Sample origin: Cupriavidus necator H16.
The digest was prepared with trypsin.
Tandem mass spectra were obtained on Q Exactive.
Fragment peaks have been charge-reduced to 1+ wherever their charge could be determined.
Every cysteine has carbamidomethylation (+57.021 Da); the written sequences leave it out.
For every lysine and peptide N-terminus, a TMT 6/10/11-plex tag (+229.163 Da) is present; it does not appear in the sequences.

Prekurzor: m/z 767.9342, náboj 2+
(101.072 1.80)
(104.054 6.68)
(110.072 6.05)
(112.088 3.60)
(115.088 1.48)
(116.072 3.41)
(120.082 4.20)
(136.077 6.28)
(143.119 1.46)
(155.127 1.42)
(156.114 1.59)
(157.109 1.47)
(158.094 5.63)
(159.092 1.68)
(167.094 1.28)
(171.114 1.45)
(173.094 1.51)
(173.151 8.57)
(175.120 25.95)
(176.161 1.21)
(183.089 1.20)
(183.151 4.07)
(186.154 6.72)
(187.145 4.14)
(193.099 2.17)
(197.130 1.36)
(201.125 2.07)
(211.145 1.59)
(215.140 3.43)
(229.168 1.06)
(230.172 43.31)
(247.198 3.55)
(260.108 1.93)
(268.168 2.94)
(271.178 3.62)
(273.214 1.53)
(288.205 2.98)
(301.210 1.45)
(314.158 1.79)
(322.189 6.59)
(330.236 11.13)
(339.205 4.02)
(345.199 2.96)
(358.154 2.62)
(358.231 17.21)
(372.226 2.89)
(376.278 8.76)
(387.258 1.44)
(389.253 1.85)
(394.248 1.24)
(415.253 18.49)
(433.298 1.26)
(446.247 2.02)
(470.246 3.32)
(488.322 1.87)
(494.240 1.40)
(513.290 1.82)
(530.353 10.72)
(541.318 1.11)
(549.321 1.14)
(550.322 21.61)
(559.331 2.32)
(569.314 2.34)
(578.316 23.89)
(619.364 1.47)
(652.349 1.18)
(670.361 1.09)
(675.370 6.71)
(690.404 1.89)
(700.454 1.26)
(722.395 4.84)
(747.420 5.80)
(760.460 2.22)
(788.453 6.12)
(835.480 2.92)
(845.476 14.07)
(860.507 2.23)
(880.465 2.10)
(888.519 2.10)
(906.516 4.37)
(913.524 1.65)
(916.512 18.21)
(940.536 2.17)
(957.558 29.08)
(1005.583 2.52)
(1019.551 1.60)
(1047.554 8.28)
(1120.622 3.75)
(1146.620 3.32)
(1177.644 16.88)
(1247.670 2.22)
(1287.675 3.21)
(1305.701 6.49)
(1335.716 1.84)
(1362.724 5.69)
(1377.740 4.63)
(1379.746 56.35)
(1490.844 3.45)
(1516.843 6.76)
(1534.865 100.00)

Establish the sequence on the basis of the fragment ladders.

Precursor neutral mass is 1533.854 Da (m/z 767.9342, charge state 2+).

y ions in order from the C-terminus, measured from water plus a proton (19.018):
y1 175.120: +156.102 = R
y2 288.205: +113.085 = L/I
y3 389.253: +101.048 = T
y4 488.322: +99.069 = V
y5 619.364: +131.042 = M
y6 690.404: +71.040 = A
y7 747.420: +57.016 = G
y8 860.507: +113.087 = L/I
y9 957.558: +97.051 = P
y10 1120.622: +163.064 = Y
y11 1177.644: +57.022 = G
Going from the last y ion to the whole peptide (MH+): 357.22 = Q with the terminal +229.16

b-ion ladder, read starting at the N-terminus, from a single proton (1.007):
b1 358.231: +357.224 = Q with the terminal +229.16
b2 415.253: +57.022 = G
b3 578.316: +163.063 = Y
b4 675.370: +97.054 = P
b5 788.453: +113.083 = L/I
b6 845.476: +57.023 = G
b7 916.512: +71.036 = A
b8 1047.554: +131.042 = M
b9 1146.620: +99.066 = V
b10 1247.670: +101.050 = T
Subtract the last b ion from the whole peptide (MH+, less water): 269.18 = perhaps L/I + R (order unknown)

The match is QGYPIGAMVTLR (calculated mass 1533.854 Da). The steps do not tell L from I, so the letters chosen there are not shown by the ladders.

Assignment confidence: 99%
What each peak is: imm. Q (101.072), imm. M (104.054), imm. R-NH3 (112.088), imm. Y (136.077), internal-IG-CO (143.119), y(1)-H2O (157.109), y(1)-NH3 (158.094), internal-IG (171.114), y(1) (175.120), internal-PI-CO (183.151), internal-TL-CO (187.145), internal-TL-H2O (197.130), internal-VT (201.125), internal-PI (211.145), internal-TL (215.140), whole tag (230.172), internal-GAM (260.108), internal-PIG (268.168), y(2)-NH3 (271.178), y(2) (288.205), a(1) (330.236), internal-PIGA (339.205), b(1) (358.231), y(3)-NH3 (372.226), a(2) (387.258), y(3) (389.253), b(2) (415.253), internal-PIGAM (470.246), y(4) (488.322), a(3) (550.322), internal-PIGAMV (569.314), b(3) (578.316), y(5) (619.364), b(4) (675.370), y(6) (690.404), y(7) (747.420), a(5) (760.460), b(5) (788.453), b(6) (845.476), y(8) (860.507), a(7) (888.519), b(7) (916.512), y(9)-NH3 (940.536), y(9) (957.558), b(8) (1047.554), y(10) (1120.622), b(9) (1146.620), y(11) (1177.644), b(10) (1247.670), parent (1534.865)